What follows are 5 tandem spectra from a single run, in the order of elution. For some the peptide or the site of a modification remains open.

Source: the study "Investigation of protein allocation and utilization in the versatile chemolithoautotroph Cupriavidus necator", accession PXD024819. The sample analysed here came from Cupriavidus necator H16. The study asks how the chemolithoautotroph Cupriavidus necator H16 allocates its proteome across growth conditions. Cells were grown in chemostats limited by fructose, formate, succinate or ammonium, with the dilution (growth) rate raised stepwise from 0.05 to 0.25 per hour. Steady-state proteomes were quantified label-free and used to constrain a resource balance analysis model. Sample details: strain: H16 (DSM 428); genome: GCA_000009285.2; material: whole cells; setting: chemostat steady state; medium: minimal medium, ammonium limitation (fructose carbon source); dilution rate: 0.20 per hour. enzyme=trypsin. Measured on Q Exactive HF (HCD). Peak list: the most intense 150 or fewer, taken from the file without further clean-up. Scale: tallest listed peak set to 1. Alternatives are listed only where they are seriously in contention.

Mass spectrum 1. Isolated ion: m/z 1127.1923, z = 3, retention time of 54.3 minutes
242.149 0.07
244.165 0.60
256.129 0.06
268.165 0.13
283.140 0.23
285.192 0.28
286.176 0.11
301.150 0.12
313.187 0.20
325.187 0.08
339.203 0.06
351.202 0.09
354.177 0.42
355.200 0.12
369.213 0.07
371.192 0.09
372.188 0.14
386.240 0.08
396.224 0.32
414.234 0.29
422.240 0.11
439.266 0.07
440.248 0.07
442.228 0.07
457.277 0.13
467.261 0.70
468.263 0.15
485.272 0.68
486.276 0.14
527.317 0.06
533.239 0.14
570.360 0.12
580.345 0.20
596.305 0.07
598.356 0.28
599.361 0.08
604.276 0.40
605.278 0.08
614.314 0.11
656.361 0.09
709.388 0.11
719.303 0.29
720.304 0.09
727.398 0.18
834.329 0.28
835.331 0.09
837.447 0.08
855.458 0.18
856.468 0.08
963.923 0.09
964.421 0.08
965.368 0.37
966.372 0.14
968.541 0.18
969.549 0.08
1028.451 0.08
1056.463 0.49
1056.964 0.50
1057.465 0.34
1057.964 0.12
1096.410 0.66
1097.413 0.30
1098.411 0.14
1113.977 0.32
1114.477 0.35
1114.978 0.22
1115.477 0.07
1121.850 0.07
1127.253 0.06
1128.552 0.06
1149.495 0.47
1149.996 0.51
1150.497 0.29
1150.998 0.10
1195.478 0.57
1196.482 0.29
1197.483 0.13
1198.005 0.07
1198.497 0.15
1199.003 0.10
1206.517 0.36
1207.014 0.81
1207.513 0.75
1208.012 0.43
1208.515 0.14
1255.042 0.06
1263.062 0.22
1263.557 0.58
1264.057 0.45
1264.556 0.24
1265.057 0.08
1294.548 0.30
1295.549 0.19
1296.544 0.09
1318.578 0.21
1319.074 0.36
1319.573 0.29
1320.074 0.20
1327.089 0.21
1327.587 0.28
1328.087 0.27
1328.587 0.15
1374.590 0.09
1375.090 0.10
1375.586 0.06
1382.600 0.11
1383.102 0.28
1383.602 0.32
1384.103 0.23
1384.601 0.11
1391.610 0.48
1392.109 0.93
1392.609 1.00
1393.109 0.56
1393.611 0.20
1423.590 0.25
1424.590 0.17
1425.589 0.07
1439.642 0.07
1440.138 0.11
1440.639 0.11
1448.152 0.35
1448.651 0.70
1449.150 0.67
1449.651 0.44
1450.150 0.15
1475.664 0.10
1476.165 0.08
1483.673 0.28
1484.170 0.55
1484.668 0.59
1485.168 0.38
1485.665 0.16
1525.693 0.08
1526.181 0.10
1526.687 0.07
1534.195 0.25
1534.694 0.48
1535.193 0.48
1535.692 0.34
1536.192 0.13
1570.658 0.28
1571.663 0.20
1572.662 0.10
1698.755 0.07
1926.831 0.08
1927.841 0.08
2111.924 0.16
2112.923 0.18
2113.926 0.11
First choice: AGALTAIEQLNAN[+0.9840]GGAGGNKFEVVMMDDAC[+57.0215]EPK - very strong
PTMs: deamidation on N13 and carbamidomethylation on C30
Chemical formula: C141H227N39O51S3
Precursor mass error: +0.6 ppm
Fragment assignments: y_2 at 244.165; y_4 at 533.239; y_5 at 604.276; y_6 at 719.303; y_7 at 834.329; y_8 at 965.368; y_9 at 1096.410; y_10 at 1195.478; y_11 at 1294.548; y_12 at 1423.590; y_13 at 1570.658; y_14 at 1698.755; y_17 at 1926.831; y_17++ at 963.923; y_20 at 2111.924; y_20++ at 1056.463; y_21++ at 1113.977; y_22++ at 1149.495; y_23++ at 1206.517; y_24++ at 1263.062; y_25++ at 1327.089; y_26++ at 1391.610; y_27++ at 1448.152; y_28++ at 1483.673; y_29++ at 1534.195; b_4 at 313.187; b_5 at 414.234; b_6 at 485.272; b_7 at 598.356; b_8 at 727.398; b_9 at 855.458; b_10 at 968.541; y_3-H2O at 355.200; y_23-NH3++ at 1198.005; y_25-NH3++ at 1318.578; y_26-H2O++ at 1382.600; y_26-NH3++ at 1383.102; y_27-NH3++ at 1439.642; y_29-NH3++ at 1525.693; b_5-H2O at 396.224; b_6-H2O at 467.261; b_7-H2O at 580.345; b_8-H2O at 709.388; b_9-H2O at 837.447; a_4 at 285.192; a_5 at 386.240; a_6 at 457.277; a_7 at 570.360; int. QL at 242.149; int. ALT-H2O at 268.165; int. ALT at 286.176; int. IEQ at 371.192; int. AIEQ at 442.228; b_6-H2O isotope at 468.263; b_6 isotope at 486.276; b_7 isotope at 599.361; y_5 isotope at 605.278; y_6 isotope at 720.304; y_7 isotope at 835.331; b_9 isotope at 856.468; y_17++ isotope at 964.421; y_8 isotope at 966.372; b_10 isotope at 969.549; y_20++ isotope at 1056.964; y_20++ 2nd isotope at 1057.465; y_20++ 3rd isotope at 1057.964; y_9 isotope at 1097.413; y_9 2nd isotope at 1098.411; y_21++ isotope at 1114.477; y_21++ 2nd isotope at 1114.978; y_21++ 3rd isotope at 1115.477; y_22++ isotope at 1149.996; y_22++ 2nd isotope at 1150.497; y_22++ 3rd isotope at 1150.998; y_10 isotope at 1196.482; y_10 2nd isotope at 1197.483; y_23-NH3++ isotope at 1198.497; y_23-NH3++ 2nd isotope at 1199.003; y_23++ isotope at 1207.014; y_23++ 2nd isotope at 1207.513; y_23++ 3rd isotope at 1208.012; y_24++ isotope at 1263.557; y_24++ 2nd isotope at 1264.057; y_24++ 3rd isotope at 1264.556; y_11 isotope at 1295.549; y_11 2nd isotope at 1296.544; y_25-NH3++ isotope at 1319.074; y_25-NH3++ 2nd isotope at 1319.573; y_25-NH3++ 3rd isotope at 1320.074; y_25++ isotope at 1327.587; y_25++ 2nd isotope at 1328.087; y_25++ 3rd isotope at 1328.587; y_26-NH3++ isotope at 1383.602; y_26-NH3++ 2nd isotope at 1384.103; y_26-NH3++ 3rd isotope at 1384.601; y_26++ isotope at 1392.109; y_26++ 2nd isotope at 1392.609; y_26++ 3rd isotope at 1393.109; y_12 isotope at 1424.590; y_12 2nd isotope at 1425.589; y_27-NH3++ isotope at 1440.138; y_27-NH3++ 2nd isotope at 1440.639; y_27++ isotope at 1448.651; y_27++ 2nd isotope at 1449.150; y_27++ 3rd isotope at 1449.651; y_28++ isotope at 1484.170; y_28++ 2nd isotope at 1484.668; y_28++ 3rd isotope at 1485.168; y_29++ isotope at 1534.694; y_29++ 2nd isotope at 1535.193; y_29++ 3rd isotope at 1535.692; y_13 isotope at 1571.663; y_13 2nd isotope at 1572.662; y_17 isotope at 1927.841; y_20 isotope at 2112.923; y_20 2nd isotope at 2113.926

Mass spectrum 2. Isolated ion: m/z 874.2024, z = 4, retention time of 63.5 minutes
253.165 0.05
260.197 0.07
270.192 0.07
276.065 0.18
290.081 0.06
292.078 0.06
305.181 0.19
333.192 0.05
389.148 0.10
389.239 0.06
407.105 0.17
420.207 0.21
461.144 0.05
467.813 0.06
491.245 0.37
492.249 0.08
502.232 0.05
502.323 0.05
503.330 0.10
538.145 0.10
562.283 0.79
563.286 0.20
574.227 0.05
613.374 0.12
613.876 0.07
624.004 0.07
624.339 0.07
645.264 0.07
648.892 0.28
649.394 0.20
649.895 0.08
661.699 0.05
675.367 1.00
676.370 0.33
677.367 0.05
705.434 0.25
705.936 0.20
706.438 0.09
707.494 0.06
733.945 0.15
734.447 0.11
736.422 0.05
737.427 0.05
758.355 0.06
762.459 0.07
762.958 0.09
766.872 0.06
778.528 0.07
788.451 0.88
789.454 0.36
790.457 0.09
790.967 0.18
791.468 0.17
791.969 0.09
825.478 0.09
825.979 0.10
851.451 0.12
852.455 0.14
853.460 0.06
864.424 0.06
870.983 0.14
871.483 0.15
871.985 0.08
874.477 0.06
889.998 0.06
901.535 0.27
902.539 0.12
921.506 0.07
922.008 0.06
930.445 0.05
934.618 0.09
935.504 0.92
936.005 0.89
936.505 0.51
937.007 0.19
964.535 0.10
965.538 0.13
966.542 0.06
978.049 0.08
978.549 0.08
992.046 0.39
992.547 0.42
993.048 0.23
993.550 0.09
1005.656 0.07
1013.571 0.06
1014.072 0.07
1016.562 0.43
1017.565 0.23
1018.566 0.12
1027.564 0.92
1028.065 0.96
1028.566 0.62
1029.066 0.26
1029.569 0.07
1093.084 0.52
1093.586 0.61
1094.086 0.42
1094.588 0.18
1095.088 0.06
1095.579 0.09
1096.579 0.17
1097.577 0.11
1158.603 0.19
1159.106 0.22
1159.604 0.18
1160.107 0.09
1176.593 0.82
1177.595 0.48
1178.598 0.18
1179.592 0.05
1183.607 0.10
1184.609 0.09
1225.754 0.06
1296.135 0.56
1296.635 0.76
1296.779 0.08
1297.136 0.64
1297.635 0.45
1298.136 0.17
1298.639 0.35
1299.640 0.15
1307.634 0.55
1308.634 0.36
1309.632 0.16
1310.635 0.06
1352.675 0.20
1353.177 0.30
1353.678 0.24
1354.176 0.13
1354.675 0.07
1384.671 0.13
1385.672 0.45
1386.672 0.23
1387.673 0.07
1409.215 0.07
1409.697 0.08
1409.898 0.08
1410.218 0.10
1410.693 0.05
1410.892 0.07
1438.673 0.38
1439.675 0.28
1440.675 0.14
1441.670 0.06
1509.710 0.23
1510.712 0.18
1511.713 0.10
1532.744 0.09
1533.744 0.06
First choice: IRKPVIAGVAGYALGGGC[+57.0215]ELAMMC[+57.0215]DIIIAADSAK isolated at M+2 - very strong
PTMs: carbamidomethylation on C18 and carbamidomethylation on C24
Chemical formula: C151H255N41O45S4
Fragment assignments: y_3 at 305.181; y_4 at 420.207; y_5 at 491.245; y_6 at 562.283; y_7 at 675.367; y_8 at 788.451; y_9 at 901.535; y_10 at 1016.562; y_11 at 1176.593; y_12 at 1307.634; y_13 at 1438.673; y_14 at 1509.710; b_2 at 270.192; b_6 at 707.494; b_7 at 778.528; b_9 at 934.618; b_9++ at 467.813; b_10 at 1005.656; b_10++ at 503.330; b_12++ at 613.374; b_13 at 1296.779; b_13++ at 648.892; b_14++ at 705.434; b_15++ at 733.945; b_16++ at 762.459; b_17++ at 790.967; b_18++ at 870.983; b_19++ at 935.504; b_19+++ at 624.004; b_20++ at 992.046; b_20+++ at 661.699; b_21++ at 1027.564; b_22++ at 1093.084; b_23++ at 1158.603; b_25++ at 1296.135; b_25+++ at 864.424; b_26++ at 1352.675; b_27++ at 1409.215; b_2-NH3 at 253.165; int. C[+57.0215]D at 276.065; int. C[+57.0215]E at 290.081; int. MC[+57.0215] at 292.078; int. C[+57.0215]DI at 389.148; int. MC[+57.0215]D at 407.105; int. C[+57.0215]DII at 502.232; int. MMC[+57.0215]D at 538.145; y_5 isotope at 492.249; y_6 isotope at 563.286; b_12++ isotope at 613.876; b_19+++ isotope at 624.339; b_13++ isotope at 649.394; b_13++ 2nd isotope at 649.895; y_7 isotope at 676.370; y_7 2nd isotope at 677.367; b_14++ isotope at 705.936; b_14++ 2nd isotope at 706.438; b_15++ isotope at 734.447; b_16++ isotope at 762.958; y_8 isotope at 789.454; y_8 2nd isotope at 790.457; b_17++ isotope at 791.468; b_17++ 2nd isotope at 791.969; b_18++ isotope at 871.483; b_18++ 2nd isotope at 871.985; y_9 isotope at 902.539; b_19++ isotope at 936.005; b_19++ 2nd isotope at 936.505; b_19++ 3rd isotope at 937.007; b_20++ isotope at 992.547; b_20++ 2nd isotope at 993.048; b_20++ 3rd isotope at 993.550; y_10 isotope at 1017.565; y_10 2nd isotope at 1018.566; b_21++ isotope at 1028.065; b_21++ 2nd isotope at 1028.566; b_21++ 3rd isotope at 1029.066; b_22++ isotope at 1093.586; b_22++ 2nd isotope at 1094.086; b_22++ 3rd isotope at 1094.588; b_23++ isotope at 1159.106; b_23++ 2nd isotope at 1159.604; b_23++ 3rd isotope at 1160.107; y_11 isotope at 1177.595; y_11 2nd isotope at 1178.598; y_11 3rd isotope at 1179.592; b_25++ isotope at 1296.635; b_25++ 2nd isotope at 1297.136; b_25++ 3rd isotope at 1297.635; y_12 isotope at 1308.634; y_12 2nd isotope at 1309.632; y_12 3rd isotope at 1310.635; b_26++ isotope at 1353.177; b_26++ 2nd isotope at 1353.678; b_26++ 3rd isotope at 1354.176; y_13 isotope at 1439.675; y_13 2nd isotope at 1440.675; y_13 3rd isotope at 1441.670; y_14 isotope at 1510.712; y_14 2nd isotope at 1511.713

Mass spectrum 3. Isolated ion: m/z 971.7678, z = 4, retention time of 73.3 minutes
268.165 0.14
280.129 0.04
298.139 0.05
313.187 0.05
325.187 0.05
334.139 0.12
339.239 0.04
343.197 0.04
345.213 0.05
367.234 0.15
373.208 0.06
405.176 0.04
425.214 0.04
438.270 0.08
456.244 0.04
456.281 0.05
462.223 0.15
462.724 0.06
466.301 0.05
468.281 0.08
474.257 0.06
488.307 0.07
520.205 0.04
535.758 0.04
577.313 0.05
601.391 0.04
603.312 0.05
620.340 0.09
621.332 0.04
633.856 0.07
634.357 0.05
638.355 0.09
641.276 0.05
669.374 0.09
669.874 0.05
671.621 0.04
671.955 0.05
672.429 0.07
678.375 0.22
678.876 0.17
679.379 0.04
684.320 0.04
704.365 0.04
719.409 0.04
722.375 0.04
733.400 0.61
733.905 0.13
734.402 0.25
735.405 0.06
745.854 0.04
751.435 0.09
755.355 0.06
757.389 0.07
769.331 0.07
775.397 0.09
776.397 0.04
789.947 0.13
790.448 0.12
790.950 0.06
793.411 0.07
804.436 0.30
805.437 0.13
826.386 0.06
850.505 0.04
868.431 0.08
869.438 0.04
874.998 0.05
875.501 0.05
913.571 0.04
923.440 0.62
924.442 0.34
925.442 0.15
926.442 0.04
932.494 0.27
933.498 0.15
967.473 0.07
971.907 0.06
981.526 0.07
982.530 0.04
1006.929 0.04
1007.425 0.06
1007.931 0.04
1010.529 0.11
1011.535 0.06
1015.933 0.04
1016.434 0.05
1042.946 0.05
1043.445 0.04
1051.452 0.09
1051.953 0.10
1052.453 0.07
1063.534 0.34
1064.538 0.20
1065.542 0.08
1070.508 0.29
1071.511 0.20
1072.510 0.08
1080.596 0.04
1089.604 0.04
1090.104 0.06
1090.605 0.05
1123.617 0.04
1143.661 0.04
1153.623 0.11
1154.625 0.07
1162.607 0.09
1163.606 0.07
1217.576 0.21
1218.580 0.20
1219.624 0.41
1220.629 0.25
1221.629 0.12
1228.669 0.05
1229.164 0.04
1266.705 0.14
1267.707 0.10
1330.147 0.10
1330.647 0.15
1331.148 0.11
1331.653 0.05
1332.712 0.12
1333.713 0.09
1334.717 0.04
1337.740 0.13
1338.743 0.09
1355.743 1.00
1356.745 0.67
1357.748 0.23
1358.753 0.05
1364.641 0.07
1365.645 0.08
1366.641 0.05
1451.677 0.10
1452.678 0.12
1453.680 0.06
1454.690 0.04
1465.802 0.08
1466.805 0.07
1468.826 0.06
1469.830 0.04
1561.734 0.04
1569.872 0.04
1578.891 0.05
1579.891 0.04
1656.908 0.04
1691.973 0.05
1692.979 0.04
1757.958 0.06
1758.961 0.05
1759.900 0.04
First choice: STAITFTAPDIAEN[+0.9840]GAVVPVAVTSTIPDTEQIAILVEK isolated at M+1 - strong
PTMs: deamidation on N14
Chemical formula: C173H284N40O60
Fragment assignments: y_4 at 488.307; y_5 at 601.391; y_6 at 672.429; y_8 at 913.571; y_10 at 1143.661; y_12 at 1355.743; y_12++ at 678.375; y_13 at 1468.826; y_14 at 1569.872; y_15 at 1656.908; y_16 at 1757.958; b_4 at 373.208; b_5 at 474.257; b_7 at 722.375; b_8 at 793.411; b_16 at 1561.734; y_12-H2O at 1337.740; y_12-H2O++ at 669.374; b_5-H2O at 456.244; b_6-H2O at 603.312; b_7-H2O at 704.365; b_8-H2O at 775.397; a_4 at 345.213; int. PVA at 268.165; int. QIA at 313.187; int. AVVP at 367.234; int. PVAVT at 468.281; int. PDIAEN[+0.9840] at 641.276; int. PDTEQI at 684.320; y_12-H2O++ isotope at 669.874; y_12++ isotope at 678.876; y_12++ 2nd isotope at 679.379; b_8-H2O isotope at 776.397; y_12-H2O isotope at 1338.743; y_12 isotope at 1356.745; y_12 2nd isotope at 1357.748; y_12 3rd isotope at 1358.753; y_13 isotope at 1469.830; y_16 isotope at 1758.961

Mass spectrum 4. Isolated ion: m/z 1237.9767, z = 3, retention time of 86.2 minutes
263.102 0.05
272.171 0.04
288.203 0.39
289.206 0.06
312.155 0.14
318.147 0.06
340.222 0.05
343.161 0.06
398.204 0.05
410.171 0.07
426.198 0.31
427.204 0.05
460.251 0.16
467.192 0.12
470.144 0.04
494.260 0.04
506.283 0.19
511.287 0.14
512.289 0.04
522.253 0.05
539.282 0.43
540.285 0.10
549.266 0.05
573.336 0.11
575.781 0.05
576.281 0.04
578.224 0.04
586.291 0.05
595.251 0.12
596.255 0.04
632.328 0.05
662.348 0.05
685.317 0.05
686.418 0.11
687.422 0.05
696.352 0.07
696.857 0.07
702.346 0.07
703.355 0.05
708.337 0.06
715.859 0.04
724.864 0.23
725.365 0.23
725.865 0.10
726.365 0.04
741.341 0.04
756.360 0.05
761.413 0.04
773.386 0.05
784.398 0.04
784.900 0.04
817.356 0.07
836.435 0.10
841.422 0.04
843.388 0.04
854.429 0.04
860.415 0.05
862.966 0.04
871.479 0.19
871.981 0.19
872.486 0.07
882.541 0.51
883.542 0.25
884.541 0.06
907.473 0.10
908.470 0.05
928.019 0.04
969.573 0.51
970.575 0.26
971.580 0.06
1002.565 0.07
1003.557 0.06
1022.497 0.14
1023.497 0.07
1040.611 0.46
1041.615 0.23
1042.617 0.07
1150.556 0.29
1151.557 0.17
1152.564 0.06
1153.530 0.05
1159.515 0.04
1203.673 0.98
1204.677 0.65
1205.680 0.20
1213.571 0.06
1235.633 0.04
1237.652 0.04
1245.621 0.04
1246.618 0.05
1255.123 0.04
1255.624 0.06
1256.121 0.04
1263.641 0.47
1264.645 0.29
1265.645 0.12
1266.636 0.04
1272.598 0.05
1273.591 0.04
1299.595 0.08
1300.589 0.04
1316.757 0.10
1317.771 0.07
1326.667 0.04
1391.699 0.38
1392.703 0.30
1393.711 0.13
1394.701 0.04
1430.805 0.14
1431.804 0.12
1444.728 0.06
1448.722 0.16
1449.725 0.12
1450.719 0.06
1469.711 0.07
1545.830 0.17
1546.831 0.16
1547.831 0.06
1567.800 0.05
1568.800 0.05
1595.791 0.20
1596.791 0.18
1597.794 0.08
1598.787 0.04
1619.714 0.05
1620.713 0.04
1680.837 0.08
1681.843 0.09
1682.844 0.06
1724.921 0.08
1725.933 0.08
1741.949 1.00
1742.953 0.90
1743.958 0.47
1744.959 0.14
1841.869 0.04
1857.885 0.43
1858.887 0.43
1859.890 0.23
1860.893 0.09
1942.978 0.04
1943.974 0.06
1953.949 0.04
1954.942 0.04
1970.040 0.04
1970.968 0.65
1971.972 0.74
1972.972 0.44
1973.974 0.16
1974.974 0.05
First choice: [+26.0157]-VLTMDLHADQIQGFFDIPVDNIYASPVLLGDLR - weak
Fragment assignments: y_2 at 288.203; y_4 at 460.251; y_5 at 573.336; y_6 at 686.418; y_8 at 882.541; y_9 at 969.573; y_10 at 1040.611; y_11 at 1203.673; y_12 at 1316.757; y_13 at 1430.805; y_14 at 1545.830; y_16 at 1741.949; y_16++ at 871.479; y_17++ at 928.019; b_3 at 340.222; b_5 at 586.291; b_7 at 836.435; b_8 at 907.473; b_9 at 1022.497; b_10 at 1150.556; b_10++ at 575.781; b_11 at 1263.641; b_11++ at 632.328; b_12 at 1391.699; b_12++ at 696.352; b_13 at 1448.722; b_13++ at 724.864; b_14 at 1595.791; b_16 at 1857.885; b_17 at 1970.968; b_22++ at 1255.123; y_16-NH3 at 1724.921; y_16-NH3++ at 862.966; b_11-H2O at 1245.621; b_11-NH3 at 1246.618; b_13-H2O++ at 715.859; b_17-NH3 at 1953.949; a_14 at 1567.800; a_17 at 1942.978; int. FD at 263.102; int. PVD at 312.155; int. DNI at 343.161; int. FFD at 410.171; int. PVDN at 426.198; int. GFFD at 467.192; int. PVDNI at 539.282; int. PVDNIY at 702.346; y_2 isotope at 289.206; int. PVDN isotope at 427.204; int. PVDNI isotope at 540.285; b_10++ isotope at 576.281; y_6 isotope at 687.422; b_12++ isotope at 696.857; int. PVDNIY isotope at 703.355; b_13++ isotope at 725.365; b_13++ 2nd isotope at 725.865; b_13++ 3rd isotope at 726.365; y_16++ isotope at 871.981; y_16++ 2nd isotope at 872.486; y_8 isotope at 883.542; y_8 2nd isotope at 884.541; b_8 isotope at 908.470; y_9 isotope at 970.575; y_9 2nd isotope at 971.580; b_9 isotope at 1023.497; y_10 isotope at 1041.615; y_10 2nd isotope at 1042.617; b_10 isotope at 1151.557; b_10 2nd isotope at 1152.564; y_11 isotope at 1204.677; y_11 2nd isotope at 1205.680; b_22++ isotope at 1255.624; b_22++ 2nd isotope at 1256.121; b_11 isotope at 1264.645; b_11 2nd isotope at 1265.645; y_12 isotope at 1317.771; b_12 isotope at 1392.703; b_12 2nd isotope at 1393.711; y_13 isotope at 1431.804; b_13 isotope at 1449.725; b_13 2nd isotope at 1450.719; y_14 isotope at 1546.831; y_14 2nd isotope at 1547.831; a_14 isotope at 1568.800; b_14 isotope at 1596.791; b_14 2nd isotope at 1597.794; b_14 3rd isotope at 1598.787; y_16-NH3 isotope at 1725.933; y_16 isotope at 1742.953; y_16 2nd isotope at 1743.958; y_16 3rd isotope at 1744.959; b_16 isotope at 1858.887; b_16 2nd isotope at 1859.890; b_16 3rd isotope at 1860.893; a_17 isotope at 1943.974; b_17-NH3 isotope at 1954.942; b_17 isotope at 1971.972; b_17 2nd isotope at 1972.972; b_17 3rd isotope at 1973.974

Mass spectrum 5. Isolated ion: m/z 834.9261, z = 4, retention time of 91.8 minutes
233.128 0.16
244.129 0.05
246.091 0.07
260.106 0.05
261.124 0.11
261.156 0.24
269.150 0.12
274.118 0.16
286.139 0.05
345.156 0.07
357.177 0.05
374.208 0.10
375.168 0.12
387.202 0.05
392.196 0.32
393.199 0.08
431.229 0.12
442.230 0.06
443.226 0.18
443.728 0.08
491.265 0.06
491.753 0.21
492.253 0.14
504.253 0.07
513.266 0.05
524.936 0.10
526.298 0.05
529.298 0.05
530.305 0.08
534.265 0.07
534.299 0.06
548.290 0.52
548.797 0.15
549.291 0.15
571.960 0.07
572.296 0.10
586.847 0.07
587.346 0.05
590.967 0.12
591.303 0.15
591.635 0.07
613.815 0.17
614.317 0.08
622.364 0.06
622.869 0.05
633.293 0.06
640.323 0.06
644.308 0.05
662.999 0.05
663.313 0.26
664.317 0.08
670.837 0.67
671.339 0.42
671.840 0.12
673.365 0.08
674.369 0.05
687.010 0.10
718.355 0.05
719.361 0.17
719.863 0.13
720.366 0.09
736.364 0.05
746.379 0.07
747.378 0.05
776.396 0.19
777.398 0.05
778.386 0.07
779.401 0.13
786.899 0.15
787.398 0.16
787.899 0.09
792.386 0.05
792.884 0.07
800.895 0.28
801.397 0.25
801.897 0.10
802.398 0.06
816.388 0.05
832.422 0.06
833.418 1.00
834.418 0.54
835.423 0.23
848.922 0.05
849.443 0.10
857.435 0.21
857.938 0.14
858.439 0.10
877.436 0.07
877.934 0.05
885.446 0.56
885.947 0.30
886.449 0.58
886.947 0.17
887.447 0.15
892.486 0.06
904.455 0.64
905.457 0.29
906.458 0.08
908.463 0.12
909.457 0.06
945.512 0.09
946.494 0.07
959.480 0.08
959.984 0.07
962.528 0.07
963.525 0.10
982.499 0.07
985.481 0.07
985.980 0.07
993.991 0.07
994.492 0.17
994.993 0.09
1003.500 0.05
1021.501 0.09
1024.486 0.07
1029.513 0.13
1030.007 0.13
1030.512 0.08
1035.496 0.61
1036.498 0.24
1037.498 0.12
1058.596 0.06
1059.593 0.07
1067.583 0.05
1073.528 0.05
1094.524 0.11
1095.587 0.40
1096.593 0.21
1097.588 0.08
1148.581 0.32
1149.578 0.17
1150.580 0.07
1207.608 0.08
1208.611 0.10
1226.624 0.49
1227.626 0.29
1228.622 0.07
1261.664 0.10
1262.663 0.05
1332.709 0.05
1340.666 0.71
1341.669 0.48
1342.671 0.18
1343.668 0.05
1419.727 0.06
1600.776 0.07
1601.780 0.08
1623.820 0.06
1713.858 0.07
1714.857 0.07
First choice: [+26.0157]-IETRFPDPLMNPYLGFSALLMAGLDGVMNK - moderate
Fragment assignments: y_2 at 261.156; y_3 at 392.196; y_4 at 491.265; y_5 at 548.290; y_6 at 663.313; y_7 at 776.396; y_9 at 904.455; y_10 at 1035.496; y_11 at 1148.581; y_12 at 1261.664; y_13 at 1332.709; y_14 at 1419.727; y_16 at 1623.820; b_2 at 269.150; b_4 at 526.298; b_5 at 673.365; b_7 at 885.446; b_7++ at 443.226; b_8 at 982.499; b_8++ at 491.753; b_9 at 1095.587; b_10 at 1226.624; b_10++ at 613.815; b_11 at 1340.666; b_11++ at 670.837; b_12++ at 719.361; b_13 at 1600.776; b_13++ at 800.895; b_14 at 1713.858; b_14++ at 857.435; b_16++ at 959.480; y_2-NH3 at 244.129; y_3-NH3 at 375.168; y_8-NH3 at 816.388; y_9-H2O at 886.449; b_10-H2O at 1208.611; b_13-NH3++ at 792.386; b_14-NH3++ at 848.922; b_15-NH3++ at 877.436; b_17-H2O++ at 993.991; b_17-NH3++ at 994.492; b_18-H2O++ at 1029.513; a_9 at 1067.583; int. PY-CO at 233.128; int. MN at 246.091; int. MAG at 260.106; int. PY at 261.124; int. GLD at 286.139; int. VMN at 345.156; int. AGLD at 357.177; int. PYL at 374.208; int. PYLG at 431.229; int. ETRF at 534.265; y_3 isotope at 393.199; b_7++ isotope at 443.728; b_8++ isotope at 492.253; y_5 isotope at 549.291; b_10++ isotope at 614.317; y_6 isotope at 664.317; b_11++ isotope at 671.339; b_11++ 2nd isotope at 671.840; b_5 isotope at 674.369; b_12++ isotope at 719.863; b_12++ 2nd isotope at 720.366; y_7 isotope at 777.398; b_13-NH3++ isotope at 792.884; b_13++ isotope at 801.397; b_13++ 2nd isotope at 801.897; b_13++ 3rd isotope at 802.398; b_14++ isotope at 857.938; b_14++ 2nd isotope at 858.439; b_15-NH3++ isotope at 877.934; y_9-H2O isotope at 887.447; y_9 isotope at 905.457; y_9 2nd isotope at 906.458; b_16++ isotope at 959.984; b_17-NH3++ isotope at 994.993; b_18-H2O++ isotope at 1030.007; b_18-H2O++ 2nd isotope at 1030.512; y_10 isotope at 1036.498; y_10 2nd isotope at 1037.498; b_9 isotope at 1096.593; b_9 2nd isotope at 1097.588; y_11 isotope at 1149.578; y_11 2nd isotope at 1150.580; b_10 isotope at 1227.626; b_10 2nd isotope at 1228.622; y_12 isotope at 1262.663; b_11 isotope at 1341.669; b_11 2nd isotope at 1342.671; b_11 3rd isotope at 1343.668; b_13 isotope at 1601.780; b_14 isotope at 1714.857